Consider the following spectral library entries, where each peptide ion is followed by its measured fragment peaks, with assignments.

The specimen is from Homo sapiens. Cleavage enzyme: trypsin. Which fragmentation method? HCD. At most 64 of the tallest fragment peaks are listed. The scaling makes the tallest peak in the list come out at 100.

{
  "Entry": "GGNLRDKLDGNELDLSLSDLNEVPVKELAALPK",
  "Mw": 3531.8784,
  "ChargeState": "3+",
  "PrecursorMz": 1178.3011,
  "mz": [129.102,147.113,226.155,244.166,357.250,428.287,499.324,533.337,582.870,613.307,626.388,635.310,638.388,691.854,692.356,704.418,709.425,741.404,741.449,749.370,760.957,791.914,792.411,797.404,805.912,806.413,822.510,831.906,840.422,840.922,849.428,854.486,869.548,896.965,905.970,918.527,921.579,949.485,969.512,997.994,1006.998,1018.587,1060.221,1063.539,1064.041,1065.667,1097.918,1120.565,1164.738,1164.953,1172.292,1185.084,1220.614,1226.111,1234.617,1282.698,1293.780,1333.682,1407.822,1497.734,1589.329,1645.368,1722.969,1724.972],
  "abundance": [7,7,10,100,12,5,5,8,4,10,5,4,4,4,5,3,17,3,3,23,9,3,4,4,10,14,38,4,6,9,10,3,4,6,10,3,5,5,27,5,24,6,3,7,12,60,3,8,12,3,5,18,6,7,24,6,7,4,11,4,3,4,3,4],
  "assignment": ["y1-18","y1","y2-18","y2","y3","y4","y5","y10(2+)","y11(2+)","b6","","b12(2+)","y12-18(2+)","b13(2+)","b13(2+) 13C","y13(2+)","","b7","y7","b14(2+)","y14(2+)","","","b15-17(2+)","b15(2+)","b15(2+) 13C","","","b16-18(2+)","b16-18(2+) 13C","b16(2+)","b8","y8","b17-18(2+)","b17(2+)","y17(2+)","","b18(2+)","b9","b19-18(2+)","b19(2+)","y19(2+)","","b20(2+)","b20(2+) 13C","y10","","b21(2+)","y11","","prec-18(3+)","b22(2+)","","b23-17(2+)","b23(2+)","y24(2+)","y12","","y13","b14","","b31(2+)","y16",""]
}
P(correct): 99%

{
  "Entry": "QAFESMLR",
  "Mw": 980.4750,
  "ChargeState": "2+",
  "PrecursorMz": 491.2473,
  "mz": [120.082,154.098,155.082,172.109,175.120,182.093,183.078,200.104,249.125,277.120,288.205,302.151,330.146,347.173,382.694,384.737,391.699,391.744,419.245,459.189,473.731,482.242,484.625,506.278,528.211,546.225,597.833,617.310,635.322,782.391,853.433],
  "abundance": [29,4,6,8,9,8,3,8,3,11,7,5,8,2,5,2,7,1,8,2,3,100,2,37,2,1,2,7,25,29,5],
  "assignment": ["Imm-F","","","a2","y1","b2-18","b2-17","b2","internal FE-28","internal FE","y2","","b3-17","b3","y6-18(2+)","","y6(2+)","","y3","b4-17","","prec-18(2+)","","y4","","b5-17","","y5-18","y5","y6","y7"]
}
P(correct): 99%

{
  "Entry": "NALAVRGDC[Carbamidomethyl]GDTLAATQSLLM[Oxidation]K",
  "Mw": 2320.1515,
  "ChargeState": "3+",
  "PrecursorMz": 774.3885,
  "mz": [120.081,129.102,130.086,136.076,141.066,147.113,158.092,159.092,169.134,171.076,173.128,175.119,185.165,186.087,187.144,201.123,212.102,214.053,215.139,228.134,229.118,231.080,233.128,261.124,263.139,269.125,294.148,295.079,299.137,299.171,358.176,362.174,370.209,382.210,407.233,436.156,443.148,495.228,520.318,548.315,559.226,560.228,562.299,565.256,607.347,615.782,661.329,710.363,756.393,772.456,808.464,825.483,831.341,836.453,843.496,907.492,914.374,914.527,978.523,1129.508,1212.545,1230.545,1365.684,1414.677],
  "abundance": [24,81,31,50,13,26,31,13,21,12,16,39,12,20,20,17,14,16,21,13,12,12,16,26,17,13,19,31,12,23,12,23,13,12,12,12,12,11,14,16,17,22,100,13,14,18,54,13,14,20,18,12,14,25,15,14,12,24,33,30,20,30,15,13],
  "assignment": ["","y1-18","y1-17","","","y1","a2","","","","","","","b2","","","","","","","","","","","","","y2","","","b3","","","b4","","y3","","","","y4","","","","","b11(2+)","y5","b12(2+)","","","","y7-64","","","","y7","y8-64","y8","","y9-64","y9","b11","b12-18","b12","","b14"]
}
P(correct): 99%

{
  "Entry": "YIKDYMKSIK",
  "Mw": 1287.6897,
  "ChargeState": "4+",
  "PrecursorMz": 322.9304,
  "mz": [119.050,129.103,130.087,136.076,136.087,147.045,147.113,173.130,174.119,211.264,213.994,230.012,230.155,231.020,232.003,238.169,241.004,241.999,242.186,244.129,249.162,251.104,260.197,260.643,264.981,266.994,280.015,287.671,303.687,304.179,306.992,309.193,318.426,318.678,326.510,332.513,338.188,338.861,347.192,347.230,357.213,369.882,370.212,372.202,375.884,385.219,403.444,415.234,419.732,434.223,442.733,457.315,475.325,476.276,497.774,498.269,506.780,574.338,606.364,646.818,666.331,748.272,769.430,884.457],
  "abundance": [17,48,10,97,3,16,11,3,1,1,9,7,1,1,2,2,2,2,3,2,11,3,3,3,44,2,6,6,7,4,63,69,3,2,2,17,15,2,2,14,3,3,8,2,100,12,2,2,2,3,20,3,9,2,4,11,42,6,7,2,3,3,2,7],
  "assignment": ["","y1-18","y1-17","Imm-Y","","","y1","","y3(2+)","","","","","","","y4(2+)","","","y2-18","internal KD","a2","","y2","b4(2+)","","","","","y5(2+)","","","","prec-18(4+)","prec-17(4+)","","","y8(3+)","","","y3","internal IKD","","","","y9(3+)","y6(2+)","","","","y7-17(2+)","y7(2+)","y4-18","y4","","y8-18(2+)","y8-17(2+)","y8(2+)","","y5","","","","y6","y7"]
}
P(correct): 99%